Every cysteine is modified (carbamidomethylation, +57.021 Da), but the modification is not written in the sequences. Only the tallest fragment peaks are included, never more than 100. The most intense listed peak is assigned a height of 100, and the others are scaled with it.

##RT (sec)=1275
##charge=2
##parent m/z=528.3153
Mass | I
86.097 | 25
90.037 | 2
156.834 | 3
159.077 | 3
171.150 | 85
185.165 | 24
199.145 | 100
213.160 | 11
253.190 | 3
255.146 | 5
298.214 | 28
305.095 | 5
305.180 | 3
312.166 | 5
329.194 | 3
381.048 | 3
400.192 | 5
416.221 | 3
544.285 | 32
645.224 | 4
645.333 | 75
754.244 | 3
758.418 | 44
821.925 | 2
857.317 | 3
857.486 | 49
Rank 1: VVVITGASGPR
P(correct): 99%
Alternatives: none close
Chemical formula: C46H82N14O14
Error: +2.4 ppm
Matched intensity: 93%
Bonds covered: 5 of 10
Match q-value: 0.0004
Source protein: L-xylulose reductase (SMACR_05842, A0A8S8ZL83)
Residues: 25-35
Species: Sordaria macrospora
Precursor neutral mass: 1054.616 Da
Residues the ladder does not order: G6-S8, G9-R11
Ions assigned:
| m/z | ion |
|---|---|
| 86.097 | imm(L/I) |
| 159.077 | int. TG |
| 171.150 | a2 |
| 185.165 | int. VI-CO |
| 199.145 | b2 |
| 213.160 | int. VI |
| 255.146 | y2-NH3 |
| 298.214 | b3 |
| 312.166 | y3-NH3 |
| 329.194 | y3 |
| 544.285 | y6 |
| 645.333 | y7 |
| 758.418 | y8 |
| 857.486 | y9 |

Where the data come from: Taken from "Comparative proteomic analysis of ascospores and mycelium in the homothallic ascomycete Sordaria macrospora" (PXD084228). Derived from Sordaria macrospora. Experimental condition: genotype: wild type; medium: SWG medium. Proteins were cut into peptides with trypsin. Precursors were fragmented using HCD; instrument: Q Exactive HF.